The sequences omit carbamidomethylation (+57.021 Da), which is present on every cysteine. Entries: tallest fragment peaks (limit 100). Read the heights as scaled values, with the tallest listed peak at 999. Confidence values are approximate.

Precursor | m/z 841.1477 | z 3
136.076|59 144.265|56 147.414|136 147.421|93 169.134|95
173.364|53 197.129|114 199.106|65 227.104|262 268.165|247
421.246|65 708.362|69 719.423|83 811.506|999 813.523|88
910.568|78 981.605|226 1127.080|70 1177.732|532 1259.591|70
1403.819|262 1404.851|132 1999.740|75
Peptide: EPIVESAPVPVPEPVAVPILDVVR, good
Error: +0.4 ppm
Bond coverage: 6 of 23
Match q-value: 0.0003
Protein match: Nesprin-1-like isoform X1 (LOC113497210, A0A7E5VVT2)
Precursor neutral mass: 2520.421 Da
Residues the ladder does not order: E1-P2, I3-V11, P12-E13, P14-V15, P18-R24
Identified fragments: internal PV-CO at 169.134, internal PV at 197.129, a2+ at 199.106, b2+ at 227.104, internal APV at 268.165, b4-H2O+ at 421.246, b7-H2O+ at 708.362, y7+ at 811.506, y8+ at 910.568, y9+ at 981.605, y11+ at 1177.732, y13+ at 1403.819

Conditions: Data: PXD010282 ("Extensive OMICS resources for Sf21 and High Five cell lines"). Species listed for the study: Spodoptera frugiperda and Trichoplusia ni. Sample conditions: strain: High Five; material: cells; extract: tryptic peptides, high pH reversed-phase prefractionated; method: MaxQuant Andromeda peak list, HCD FTMS. Digestion enzyme: trypsin. Fragments with a clear isotope pattern were recalculated as singly charged ions.